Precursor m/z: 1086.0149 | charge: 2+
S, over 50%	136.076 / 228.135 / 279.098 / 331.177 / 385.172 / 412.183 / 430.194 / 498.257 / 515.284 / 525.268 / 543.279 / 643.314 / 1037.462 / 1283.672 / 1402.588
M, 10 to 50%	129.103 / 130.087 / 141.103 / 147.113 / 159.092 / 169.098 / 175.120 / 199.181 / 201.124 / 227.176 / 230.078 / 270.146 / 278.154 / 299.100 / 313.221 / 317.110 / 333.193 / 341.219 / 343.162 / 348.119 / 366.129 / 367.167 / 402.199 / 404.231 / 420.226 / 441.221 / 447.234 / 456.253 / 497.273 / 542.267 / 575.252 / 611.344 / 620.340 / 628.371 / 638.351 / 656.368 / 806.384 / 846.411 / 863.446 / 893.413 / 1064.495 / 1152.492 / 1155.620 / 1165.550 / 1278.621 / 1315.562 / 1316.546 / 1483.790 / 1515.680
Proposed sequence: LSDGGLLLSYDGSSYTTYMK
Probability: 99%
Error: +0.6 ppm
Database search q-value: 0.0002
From protein: Acetyl-CoA carboxylase 1 (ACACA, Q13085)
Protein's organism: Homo sapiens
Measured neutral mass: 2170.015 Da
Stretches of unproven order: L1-S2, D3-G5, G12-S13
Fragment ions:
  147.113 y1+
  278.154 y2+
  441.221 y3+
  542.267 y4+
  643.314 y5+
  806.384 y6+
  893.413 y7+
  1037.462 y9+
  1152.492 y10+
  1315.562 y11+
  1402.588 y12+
  1515.680 y13+
  201.124 b2+
  430.194 b5+
  543.279 b6+
  656.368 b7+
  1278.621 b13+
  129.103 y1-H2O+
  130.087 y1-NH3+
  412.183 b5-H2O+
  525.268 b6-H2O+
  638.351 b7-H2O+
  402.199 a5+
  515.284 a6+
  628.371 a7+
  199.181 internal LL-CO
  227.176 internal LL
  228.135 internal GGL
  230.078 internal DGG
  279.098 internal YD
  317.110 internal SDGG
  341.219 internal GGLL
  343.162 internal DGGL
  348.119 internal SYD-H2O
  366.129 internal SYD
  136.076 immonium Y

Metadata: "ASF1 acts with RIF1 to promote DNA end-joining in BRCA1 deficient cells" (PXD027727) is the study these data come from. Biological source: Homo sapiens. The sample: strain: HEK293T; material: cells; genotype: SFB tag knock-in at endogenous RIF1 N-terminus; treatment: bait: SFB-RIF1; extract: soluble fraction, tandem affinity purification. Cleavage enzyme: trypsin. Instrument used: Q Exactive HF. Fragmentation used: HCD.